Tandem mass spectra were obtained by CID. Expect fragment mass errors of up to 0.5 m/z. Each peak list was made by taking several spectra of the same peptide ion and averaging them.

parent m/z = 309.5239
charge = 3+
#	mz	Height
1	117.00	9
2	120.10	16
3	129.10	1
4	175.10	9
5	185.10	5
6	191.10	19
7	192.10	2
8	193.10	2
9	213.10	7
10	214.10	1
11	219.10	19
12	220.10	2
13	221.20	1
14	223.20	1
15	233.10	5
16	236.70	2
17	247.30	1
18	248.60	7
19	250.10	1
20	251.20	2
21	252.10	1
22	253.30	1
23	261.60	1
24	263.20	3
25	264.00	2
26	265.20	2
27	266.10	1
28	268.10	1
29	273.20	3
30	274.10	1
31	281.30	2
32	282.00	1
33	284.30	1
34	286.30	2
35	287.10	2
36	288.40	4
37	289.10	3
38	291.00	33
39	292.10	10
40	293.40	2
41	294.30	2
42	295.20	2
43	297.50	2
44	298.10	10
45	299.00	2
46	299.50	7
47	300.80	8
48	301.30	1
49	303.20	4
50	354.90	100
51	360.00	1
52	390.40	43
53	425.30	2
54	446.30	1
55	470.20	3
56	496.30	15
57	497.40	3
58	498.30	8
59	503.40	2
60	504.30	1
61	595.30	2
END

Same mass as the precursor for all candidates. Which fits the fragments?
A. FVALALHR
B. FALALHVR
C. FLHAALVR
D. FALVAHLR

Option D: FALVAHLR.

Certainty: very high
Peaks accounted for: 120.10 (imm(F)) | 175.10 (y1) | 191.10 (a2) | 219.10 (b2) | 248.60 (y4^2) | 298.10 (y5^2) | 354.90 (y6^2) | 390.40 (y7^2) | 425.30 (y3) | 496.30 (y4) | 497.40 (y4 iso1) | 595.30 (y5)